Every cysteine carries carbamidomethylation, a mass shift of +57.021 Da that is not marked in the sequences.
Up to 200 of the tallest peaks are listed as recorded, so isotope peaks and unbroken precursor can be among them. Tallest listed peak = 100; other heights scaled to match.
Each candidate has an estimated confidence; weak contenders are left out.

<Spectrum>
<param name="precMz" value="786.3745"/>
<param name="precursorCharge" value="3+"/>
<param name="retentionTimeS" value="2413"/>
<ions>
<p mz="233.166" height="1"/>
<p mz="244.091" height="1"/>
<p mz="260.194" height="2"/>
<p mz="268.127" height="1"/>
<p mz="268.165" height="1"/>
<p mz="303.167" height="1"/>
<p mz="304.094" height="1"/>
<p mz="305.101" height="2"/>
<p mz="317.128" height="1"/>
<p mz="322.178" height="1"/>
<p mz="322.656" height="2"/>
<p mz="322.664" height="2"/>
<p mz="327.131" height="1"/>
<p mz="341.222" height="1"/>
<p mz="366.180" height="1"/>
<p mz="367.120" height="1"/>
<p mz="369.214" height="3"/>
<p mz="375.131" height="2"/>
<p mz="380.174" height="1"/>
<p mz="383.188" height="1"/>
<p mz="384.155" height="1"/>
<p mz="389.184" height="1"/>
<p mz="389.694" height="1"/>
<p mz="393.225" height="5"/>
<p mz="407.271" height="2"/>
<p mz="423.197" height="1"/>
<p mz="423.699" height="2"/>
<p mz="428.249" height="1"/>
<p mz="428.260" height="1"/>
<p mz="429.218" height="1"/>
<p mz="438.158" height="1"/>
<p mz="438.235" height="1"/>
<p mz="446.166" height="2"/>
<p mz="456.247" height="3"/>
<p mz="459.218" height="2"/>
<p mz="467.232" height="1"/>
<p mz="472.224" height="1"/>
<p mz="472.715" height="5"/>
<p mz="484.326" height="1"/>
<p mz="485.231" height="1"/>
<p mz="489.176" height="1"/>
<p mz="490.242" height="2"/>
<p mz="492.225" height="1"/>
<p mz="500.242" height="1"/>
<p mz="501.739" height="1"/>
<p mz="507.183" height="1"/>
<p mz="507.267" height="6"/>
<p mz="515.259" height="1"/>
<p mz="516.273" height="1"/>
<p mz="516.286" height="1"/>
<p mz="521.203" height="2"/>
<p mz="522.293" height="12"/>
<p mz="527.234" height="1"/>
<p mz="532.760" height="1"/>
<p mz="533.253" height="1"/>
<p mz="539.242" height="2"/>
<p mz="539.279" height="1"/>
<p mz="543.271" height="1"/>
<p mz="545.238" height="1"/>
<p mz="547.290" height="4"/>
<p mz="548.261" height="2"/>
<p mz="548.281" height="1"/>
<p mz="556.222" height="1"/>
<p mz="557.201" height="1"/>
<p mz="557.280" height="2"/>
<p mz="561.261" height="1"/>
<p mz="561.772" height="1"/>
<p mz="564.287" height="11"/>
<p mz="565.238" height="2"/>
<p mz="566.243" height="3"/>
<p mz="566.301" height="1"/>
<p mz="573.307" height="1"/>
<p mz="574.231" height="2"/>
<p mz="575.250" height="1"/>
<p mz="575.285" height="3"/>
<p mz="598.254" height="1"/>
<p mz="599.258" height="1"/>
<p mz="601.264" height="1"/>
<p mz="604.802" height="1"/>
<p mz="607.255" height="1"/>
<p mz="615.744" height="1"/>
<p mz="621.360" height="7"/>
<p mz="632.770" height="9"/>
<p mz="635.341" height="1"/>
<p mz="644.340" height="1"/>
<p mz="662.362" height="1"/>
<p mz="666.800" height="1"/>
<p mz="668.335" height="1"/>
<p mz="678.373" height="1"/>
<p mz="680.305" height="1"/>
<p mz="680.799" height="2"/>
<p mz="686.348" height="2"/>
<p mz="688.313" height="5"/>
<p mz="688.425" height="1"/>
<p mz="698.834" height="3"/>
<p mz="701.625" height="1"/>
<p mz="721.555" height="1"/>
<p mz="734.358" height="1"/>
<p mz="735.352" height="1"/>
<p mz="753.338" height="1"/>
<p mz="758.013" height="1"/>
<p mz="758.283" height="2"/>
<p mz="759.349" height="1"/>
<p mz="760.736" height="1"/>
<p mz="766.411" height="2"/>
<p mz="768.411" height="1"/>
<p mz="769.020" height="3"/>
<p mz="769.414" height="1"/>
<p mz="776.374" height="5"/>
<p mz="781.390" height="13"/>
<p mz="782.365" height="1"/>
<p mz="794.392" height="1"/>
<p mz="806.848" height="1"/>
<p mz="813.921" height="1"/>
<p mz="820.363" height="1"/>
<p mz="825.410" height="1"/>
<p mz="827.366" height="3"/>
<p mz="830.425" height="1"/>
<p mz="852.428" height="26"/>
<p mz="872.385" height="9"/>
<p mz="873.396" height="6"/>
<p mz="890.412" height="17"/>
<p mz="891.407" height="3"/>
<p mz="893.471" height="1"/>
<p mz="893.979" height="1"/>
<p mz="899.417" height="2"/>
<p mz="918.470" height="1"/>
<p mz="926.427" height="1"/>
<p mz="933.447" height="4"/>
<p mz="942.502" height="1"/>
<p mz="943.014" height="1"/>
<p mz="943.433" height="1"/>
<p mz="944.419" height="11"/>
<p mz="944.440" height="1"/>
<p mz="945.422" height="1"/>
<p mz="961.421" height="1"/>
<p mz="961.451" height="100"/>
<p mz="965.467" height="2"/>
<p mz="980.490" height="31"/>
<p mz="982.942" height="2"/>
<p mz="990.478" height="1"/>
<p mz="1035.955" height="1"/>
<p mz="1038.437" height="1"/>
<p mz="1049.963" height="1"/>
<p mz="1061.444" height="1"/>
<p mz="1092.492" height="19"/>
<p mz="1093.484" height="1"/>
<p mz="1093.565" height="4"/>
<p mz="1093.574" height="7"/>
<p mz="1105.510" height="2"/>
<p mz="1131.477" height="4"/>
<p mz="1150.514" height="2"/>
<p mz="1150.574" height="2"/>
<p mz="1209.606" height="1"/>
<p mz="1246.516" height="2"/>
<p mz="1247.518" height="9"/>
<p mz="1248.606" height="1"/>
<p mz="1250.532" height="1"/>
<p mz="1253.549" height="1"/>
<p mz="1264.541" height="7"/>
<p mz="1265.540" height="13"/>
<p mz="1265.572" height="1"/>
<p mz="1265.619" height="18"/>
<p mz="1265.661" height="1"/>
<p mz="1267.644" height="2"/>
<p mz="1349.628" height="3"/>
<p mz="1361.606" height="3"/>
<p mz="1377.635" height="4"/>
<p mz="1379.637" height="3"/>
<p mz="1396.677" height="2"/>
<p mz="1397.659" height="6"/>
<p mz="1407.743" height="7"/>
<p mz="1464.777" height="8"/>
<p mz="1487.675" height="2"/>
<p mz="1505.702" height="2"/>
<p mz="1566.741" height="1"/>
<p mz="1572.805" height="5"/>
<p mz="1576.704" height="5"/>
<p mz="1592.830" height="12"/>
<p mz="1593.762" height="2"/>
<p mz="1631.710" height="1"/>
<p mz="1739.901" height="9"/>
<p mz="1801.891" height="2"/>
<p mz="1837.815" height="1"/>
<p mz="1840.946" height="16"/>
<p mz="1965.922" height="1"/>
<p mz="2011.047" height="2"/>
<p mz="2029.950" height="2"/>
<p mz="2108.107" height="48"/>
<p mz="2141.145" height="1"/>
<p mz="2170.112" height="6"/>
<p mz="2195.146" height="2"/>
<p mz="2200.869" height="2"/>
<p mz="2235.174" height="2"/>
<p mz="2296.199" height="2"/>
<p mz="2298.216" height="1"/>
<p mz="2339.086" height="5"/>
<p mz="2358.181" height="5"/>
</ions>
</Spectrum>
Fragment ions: 961.451 b10, 980.490 y8, 852.428 y7, 1092.492 b11, 1265.619 y11, 890.412 b9, 781.390 y6, 522.293 y4, 564.287 b6, 944.419 b10-NH3, 1247.518 b13-NH3, 632.770 b13^2, 621.360 y5, 1264.541 b13, 1093.574 y9, 507.267 b5, 776.374 b8, 393.225 b4, 1576.704 b16, 472.715 b10-NH3^2, 547.290 y9^2, 1377.635 b14, 1379.637 y12-NH3, 1349.628 a14, 698.834 y12^2, 1487.675 b15-H2O, 407.271 y3, 1246.516 b13-H2O, 1396.677 y12, 375.131 internal-CVD, 680.799 b14-NH3^2, 260.194 y2, 490.242 b5-NH3, 982.942 y18^2, 322.664 b7-NH3^2, 945.422 b10-NH3 M+1, 472.224 b10-H2O^2, 943.433 b10-H2O, 680.305 b14-H2O^2, 734.358 y13^2, 944.440 b10-H2O M+1, 753.338 b15^2, 317.128 internal-NAM, 380.174 b8-NH3^2, 304.094 internal-MGD, 1248.606 y11-NH3, 327.131 internal-PDN, 782.365 y14-H2O^2, 759.349 b8-NH3, 604.802 y10^2
Best hit: HALANGPDNAMGDIQACVDFLK
Conf.: 99%
PTMs: only the fixed ones | Molecular formula: C100H157N29O33S2 | Error: +3.3 ppm | Matched intensity: 52% | Cleavages seen: 16 of 21 | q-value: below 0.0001 | From protein: Carboxymethylenebutenolidase (CCNA_00511, A0A0H3C611) | Residues: 86-107 | Species: Caulobacter vibrioides | Neutral mass: 2356.102 Da | Residues whose order the peaks leave open: H1-A4, P7-D8, L21-K22

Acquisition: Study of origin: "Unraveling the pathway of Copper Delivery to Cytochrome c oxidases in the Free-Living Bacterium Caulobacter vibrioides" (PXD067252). Taxonomy: Caulobacter vibrioides NA1000. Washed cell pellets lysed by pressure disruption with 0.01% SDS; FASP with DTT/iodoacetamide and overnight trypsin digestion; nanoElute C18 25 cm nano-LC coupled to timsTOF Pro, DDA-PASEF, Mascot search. Recorded for this sample: strain: NA1000; material: whole cells. Digestion of the proteins employed trypsin. The mass spectrometer used for acquisition was timsTOF Pro.